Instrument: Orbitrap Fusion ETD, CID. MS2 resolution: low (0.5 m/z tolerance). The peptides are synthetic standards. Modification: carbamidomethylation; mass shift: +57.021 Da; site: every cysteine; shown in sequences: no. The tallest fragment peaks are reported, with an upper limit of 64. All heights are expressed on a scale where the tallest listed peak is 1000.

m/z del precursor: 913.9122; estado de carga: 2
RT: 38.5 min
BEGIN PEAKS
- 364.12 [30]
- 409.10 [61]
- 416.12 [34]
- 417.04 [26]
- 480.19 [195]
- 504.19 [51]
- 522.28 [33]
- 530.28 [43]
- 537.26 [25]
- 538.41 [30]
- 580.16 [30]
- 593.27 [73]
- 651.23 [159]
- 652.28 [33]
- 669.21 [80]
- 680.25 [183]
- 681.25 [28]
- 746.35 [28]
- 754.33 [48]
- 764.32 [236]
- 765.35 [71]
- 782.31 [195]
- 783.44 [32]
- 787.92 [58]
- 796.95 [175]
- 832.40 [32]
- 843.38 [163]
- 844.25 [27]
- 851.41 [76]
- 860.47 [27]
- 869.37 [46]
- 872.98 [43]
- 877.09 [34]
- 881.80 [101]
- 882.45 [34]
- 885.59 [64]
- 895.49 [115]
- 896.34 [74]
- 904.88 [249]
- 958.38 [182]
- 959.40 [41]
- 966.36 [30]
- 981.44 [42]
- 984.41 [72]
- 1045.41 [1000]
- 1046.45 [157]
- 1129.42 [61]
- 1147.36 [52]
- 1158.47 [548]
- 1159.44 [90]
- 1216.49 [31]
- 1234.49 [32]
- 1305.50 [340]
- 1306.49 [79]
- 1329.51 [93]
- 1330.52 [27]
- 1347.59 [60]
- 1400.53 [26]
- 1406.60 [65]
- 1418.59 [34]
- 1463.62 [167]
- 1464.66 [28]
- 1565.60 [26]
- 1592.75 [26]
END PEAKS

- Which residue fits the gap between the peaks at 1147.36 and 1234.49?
  Measured gap 87.13 versus residue mass 87.03: a match to serine (S).

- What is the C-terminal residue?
  That is lysine (K).

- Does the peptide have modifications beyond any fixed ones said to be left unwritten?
  The answer is yes: oxidation on M14.

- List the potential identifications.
  YAEGTFISDYSIAM(ox)DK
Confidence: 0.99

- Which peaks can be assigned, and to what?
  364.12 [b3], 409.10 [y3], 480.19 [y4], 504.19 [b5-H2O], 522.28 [b5], 593.27 [y5], 651.23 [b6-H2O], 652.28 [b6-H2O iso1], 669.21 [b6], 680.25 [y6], 681.25 [y6 iso1], 754.33 [a7], 764.32 [b7-H2O], 765.35 [b7-H2O iso1], 782.31 [b7], 783.44 [b7 iso1], 796.95 [y14(2+)], 832.40 [y15(2+)], 843.38 [y7], 844.25 [y7 iso1], 851.41 [b8-H2O], 869.37 [b8], 904.88 [precursor-H2O(2+)], 958.38 [y8], 959.40 [y8 iso1], 966.36 [b9-H2O], 984.41 [b9], 1045.41 [y9], 1046.45 [y9 iso1], 1129.42 [b10-H2O], 1147.36 [b10], 1158.47 [y10], 1159.44 [y10 iso1], 1216.49 [b11-H2O], 1234.49 [b11], 1305.50 [y11], 1306.49 [y11 iso1], 1329.51 [b12-H2O], 1330.52 [b12-H2O iso1], 1347.59 [b12], 1400.53 [b13-H2O], 1406.60 [y12], 1418.59 [b13], 1463.62 [y13], 1464.66 [y13 iso1], 1565.60 [b14], 1592.75 [y14]

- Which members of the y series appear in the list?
  y3, y4, y5, y6, y7, y8, y9, y10, y11, y12, y13, y14 and y15.

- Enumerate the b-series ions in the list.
  b3, b5, b6, b7, b8, b9, b10, b11, b12, b13 and b14.